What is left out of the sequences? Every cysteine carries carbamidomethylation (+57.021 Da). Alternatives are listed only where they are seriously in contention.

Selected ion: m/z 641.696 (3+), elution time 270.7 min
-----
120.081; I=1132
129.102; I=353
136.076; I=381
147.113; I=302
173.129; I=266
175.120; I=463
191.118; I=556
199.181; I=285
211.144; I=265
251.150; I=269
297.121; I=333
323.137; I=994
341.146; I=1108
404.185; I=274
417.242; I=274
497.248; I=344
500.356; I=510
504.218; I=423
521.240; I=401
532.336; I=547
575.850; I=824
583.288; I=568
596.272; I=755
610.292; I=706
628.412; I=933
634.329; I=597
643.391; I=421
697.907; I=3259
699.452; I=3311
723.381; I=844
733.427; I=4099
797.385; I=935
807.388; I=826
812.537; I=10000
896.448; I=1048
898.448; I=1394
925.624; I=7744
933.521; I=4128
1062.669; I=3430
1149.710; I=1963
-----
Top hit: ETQVASSASHLLAQLLVR, probability 99%
Mods: none; Chemical formula: C83H143N25O27; Theoretical neutral mass: 1922.0585 Da; Bond coverage: 10 of 17; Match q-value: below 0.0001; Neutral mass: 1922.066 Da; Stretches of unproven order: E1-V4, S6-A8, L15-V17
Fragment matches: 175.120 -> y1, 251.150 -> int. HL, 341.146 -> b3-H2O, 500.356 -> y4, 628.412 -> y5, 697.907 -> y13(2+), 699.452 -> y6, 733.427 -> y14(2+), 812.537 -> y7, 925.624 -> y8, 1062.669 -> y9, 1149.710 -> y10

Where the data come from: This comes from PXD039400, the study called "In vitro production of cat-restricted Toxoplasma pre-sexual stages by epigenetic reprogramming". The study covers Homo sapiens and Toxoplasma gondii RH. Digestion of the proteins employed trypsin. Instrument used: Q Exactive HF.